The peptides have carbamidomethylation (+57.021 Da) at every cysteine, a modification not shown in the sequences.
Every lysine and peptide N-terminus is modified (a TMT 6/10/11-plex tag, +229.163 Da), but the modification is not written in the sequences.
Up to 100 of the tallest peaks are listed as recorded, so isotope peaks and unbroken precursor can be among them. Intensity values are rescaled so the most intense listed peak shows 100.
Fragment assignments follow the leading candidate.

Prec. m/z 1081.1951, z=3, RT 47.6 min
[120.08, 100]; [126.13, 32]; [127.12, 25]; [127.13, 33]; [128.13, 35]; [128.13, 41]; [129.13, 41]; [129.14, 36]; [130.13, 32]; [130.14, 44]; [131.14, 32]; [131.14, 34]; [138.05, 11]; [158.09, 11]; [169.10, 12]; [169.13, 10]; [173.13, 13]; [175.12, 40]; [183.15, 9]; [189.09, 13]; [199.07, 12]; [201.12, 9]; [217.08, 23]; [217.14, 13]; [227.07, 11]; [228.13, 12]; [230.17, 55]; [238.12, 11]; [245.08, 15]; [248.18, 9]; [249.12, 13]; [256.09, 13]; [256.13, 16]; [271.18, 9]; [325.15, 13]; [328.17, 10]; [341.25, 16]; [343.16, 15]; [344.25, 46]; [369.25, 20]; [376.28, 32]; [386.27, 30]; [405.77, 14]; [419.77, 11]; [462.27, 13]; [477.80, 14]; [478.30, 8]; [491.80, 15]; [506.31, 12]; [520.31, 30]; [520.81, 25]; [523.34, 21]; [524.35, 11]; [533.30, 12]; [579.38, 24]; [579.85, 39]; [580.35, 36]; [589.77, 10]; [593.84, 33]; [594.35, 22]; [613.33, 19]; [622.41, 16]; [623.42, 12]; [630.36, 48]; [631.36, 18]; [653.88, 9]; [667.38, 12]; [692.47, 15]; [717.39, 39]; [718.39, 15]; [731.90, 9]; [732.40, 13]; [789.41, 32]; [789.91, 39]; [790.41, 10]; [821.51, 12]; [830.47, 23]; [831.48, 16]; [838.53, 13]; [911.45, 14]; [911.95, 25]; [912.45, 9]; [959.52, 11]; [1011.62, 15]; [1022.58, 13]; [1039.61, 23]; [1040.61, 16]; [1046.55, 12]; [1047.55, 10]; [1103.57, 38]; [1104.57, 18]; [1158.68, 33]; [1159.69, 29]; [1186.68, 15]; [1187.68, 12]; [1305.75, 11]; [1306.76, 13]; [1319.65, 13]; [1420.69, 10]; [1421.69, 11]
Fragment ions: 120.08 = F immonium; 126.13 = reporter ion; 127.12 = reporter ion; 127.13 = reporter ion; 128.13 = reporter ion; 128.13 = reporter ion; 129.13 = reporter ion; 129.14 = reporter ion; 130.13 = reporter ion; 130.14 = reporter ion; 131.14 = reporter ion; 131.14 = reporter ion; 158.09 = y1-NH3; 169.10 = int(PA); 173.13 = int(LS-CO); 175.12 = y1; 189.09 = int(TS); 199.07 = int(DT-H2O); 201.12 = int(LS); 217.08 = int(DT); 227.07 = int(ED-H2O); 230.17 = whole tag; 238.12 = int(SPA-H2O); 245.08 = int(ED); 256.13 = int(SPA); 271.18 = y2-NH3; 343.16 = int(SPAS); 386.27 = b1; 419.77 = b5 2+; 462.27 = y4; 491.80 = b7 2+; 520.31 = b8 2+; 520.81 = b8 2+ isotope; 533.30 = y5; 579.38 = b3-NH3; 593.84 = b9 2+; 594.35 = b9 2+ isotope; 613.33 = y6-NH3; 630.36 = y6; 631.36 = y6 isotope; 667.38 = b10 2+; 692.47 = b4-NH3; 717.39 = y7; 718.39 = y7 isotope; 731.90 = b11 2+; 732.40 = b11 2+ isotope; 789.41 = b12 2+; 789.91 = b12 2+ isotope; 790.41 = b12 2+ 2nd isotope; 821.51 = b5-NH3; 830.47 = y8; 831.48 = y8 isotope; 838.53 = b5; 911.45 = b14 2+; 911.95 = b14 2+ isotope; 912.45 = b14 2+ 2nd isotope; 959.52 = y9; 1011.62 = a8; 1022.58 = b8-NH3; 1039.61 = b8; 1040.61 = b8 isotope; 1046.55 = y10; 1047.55 = y10 isotope; 1103.57 = y11; 1104.57 = y11 isotope; 1158.68 = a9; 1159.69 = a9 isotope; 1186.68 = b9; 1187.68 = b9 isotope; 1319.65 = y13; 1420.69 = y14; 1421.69 = y14 isotope
Proposed peptide: RPLLEGSGFFEDEDTSEGSELSPASSLR
Match confidence: 99%
Other possibilities: n/a
Mods: only the fixed ones; Elemental formula: C136[13C]4H218N35[15N]O52; Precursor mass error: +0.3 ppm; Matched intensity: 78%; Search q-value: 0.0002; Precursor neutral mass: 3240.563 Da; Residues the ladder does not order: P2-E5, G6-S7, E13-D14, S16-E17, S25-L27

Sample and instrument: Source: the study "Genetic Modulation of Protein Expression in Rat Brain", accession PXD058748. Source species: Rattus norvegicus. The sample: material: whole brain. Enzyme used for proteolysis: trypsin. These are HCD spectra acquired on Orbitrap Fusion.